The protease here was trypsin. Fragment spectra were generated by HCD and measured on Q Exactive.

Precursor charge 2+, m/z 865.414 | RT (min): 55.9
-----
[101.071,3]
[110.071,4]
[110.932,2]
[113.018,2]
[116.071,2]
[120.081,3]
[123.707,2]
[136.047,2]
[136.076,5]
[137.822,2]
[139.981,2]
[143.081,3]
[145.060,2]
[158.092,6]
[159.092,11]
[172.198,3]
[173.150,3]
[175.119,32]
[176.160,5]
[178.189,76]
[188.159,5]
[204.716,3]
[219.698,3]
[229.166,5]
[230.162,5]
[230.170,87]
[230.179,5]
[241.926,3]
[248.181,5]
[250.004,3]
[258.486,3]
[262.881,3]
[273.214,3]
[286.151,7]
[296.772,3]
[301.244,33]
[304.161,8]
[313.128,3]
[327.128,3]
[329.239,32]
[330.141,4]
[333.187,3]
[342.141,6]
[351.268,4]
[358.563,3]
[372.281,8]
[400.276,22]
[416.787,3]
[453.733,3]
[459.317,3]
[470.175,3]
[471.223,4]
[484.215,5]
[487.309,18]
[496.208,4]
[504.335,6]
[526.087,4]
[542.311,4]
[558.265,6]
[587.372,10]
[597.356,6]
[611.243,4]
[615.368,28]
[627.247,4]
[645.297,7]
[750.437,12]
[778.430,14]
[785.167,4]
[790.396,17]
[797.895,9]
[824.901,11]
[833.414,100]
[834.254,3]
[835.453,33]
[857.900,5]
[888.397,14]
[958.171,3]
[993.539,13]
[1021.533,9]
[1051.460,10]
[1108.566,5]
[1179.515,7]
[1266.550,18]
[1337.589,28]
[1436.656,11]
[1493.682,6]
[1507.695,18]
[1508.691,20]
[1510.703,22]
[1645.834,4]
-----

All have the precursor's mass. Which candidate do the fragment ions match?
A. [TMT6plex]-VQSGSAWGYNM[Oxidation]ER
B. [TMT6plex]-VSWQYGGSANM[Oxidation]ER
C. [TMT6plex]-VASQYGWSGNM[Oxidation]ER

Answer: C

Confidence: 99%
Assigned peaks: 175.119 is y1 | 304.161 is y2 | 329.239 is b1 | 400.276 is b2 | 487.309 is b3 | 615.368 is b4 | 778.430 is b5 | 835.453 is b6 | 1021.533 is b7 | 1108.566 is b8 | 158.092 is y1-NH3 | 286.151 is y2-H2O | 558.265 is y5-CH4SO | 645.297 is y6-CH4SO | 888.397 is y8-CH4SO | 1051.460 is y9-CH4SO | 1179.515 is y10-CH4SO | 1266.550 is y11-CH4SO | 1337.589 is y12-CH4SO | 597.356 is b4-H2O | 301.244 is a1 | 372.281 is a2 | 459.317 is a3 | 587.372 is a4 | 750.437 is a5 | 993.539 is a7 | 833.414 is prec-CH4SO++ | 101.071 is imm. Q | 136.076 is imm. Y | 159.092 is imm. W | 230.170 is whole tag